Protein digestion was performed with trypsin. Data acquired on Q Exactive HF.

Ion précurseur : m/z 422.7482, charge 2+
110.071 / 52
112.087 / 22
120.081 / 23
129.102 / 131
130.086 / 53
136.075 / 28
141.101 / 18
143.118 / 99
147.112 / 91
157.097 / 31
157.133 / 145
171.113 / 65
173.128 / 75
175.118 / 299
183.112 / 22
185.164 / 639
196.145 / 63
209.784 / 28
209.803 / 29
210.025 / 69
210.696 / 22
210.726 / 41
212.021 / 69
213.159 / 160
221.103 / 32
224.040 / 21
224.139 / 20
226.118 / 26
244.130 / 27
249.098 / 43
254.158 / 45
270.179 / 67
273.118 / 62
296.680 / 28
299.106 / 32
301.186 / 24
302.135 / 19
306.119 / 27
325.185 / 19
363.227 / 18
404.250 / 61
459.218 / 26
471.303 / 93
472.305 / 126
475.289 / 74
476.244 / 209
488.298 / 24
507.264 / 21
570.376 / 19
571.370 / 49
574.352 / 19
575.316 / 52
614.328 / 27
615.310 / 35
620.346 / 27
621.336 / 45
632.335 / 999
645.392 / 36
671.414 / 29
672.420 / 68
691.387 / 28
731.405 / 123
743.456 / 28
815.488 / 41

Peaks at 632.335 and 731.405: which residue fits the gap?
The interval measures 99.070 and matches valine (V), residue mass 99.068.

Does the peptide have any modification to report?
No modification to report.

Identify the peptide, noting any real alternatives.
LVGVSVDR
Chance of being right: 99%

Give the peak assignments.
  175.118 y_1
  476.244 y_4
  575.316 y_5
  632.335 y_6
  731.405 y_7
  213.159 b_2
  270.179 b_3
  273.118 y_2-NH3
  459.218 y_4-NH3
  614.328 y_6-H2O
  615.310 y_6-NH3
  185.164 a_2
  129.102 int. VG-CO
  157.097 int. VG
  226.118 int. GVS-H2O
  244.130 int. GVS
  302.135 int. SVD
  112.087 imm(R-NH3)
Probably co-isolated: AIQHGLAVASGIK [z=3] - y_1 147.112, y_4 404.250, y_5 475.289, b_5 507.264, y_6 574.352, b_6 620.346, y_7 645.392, b_7 691.387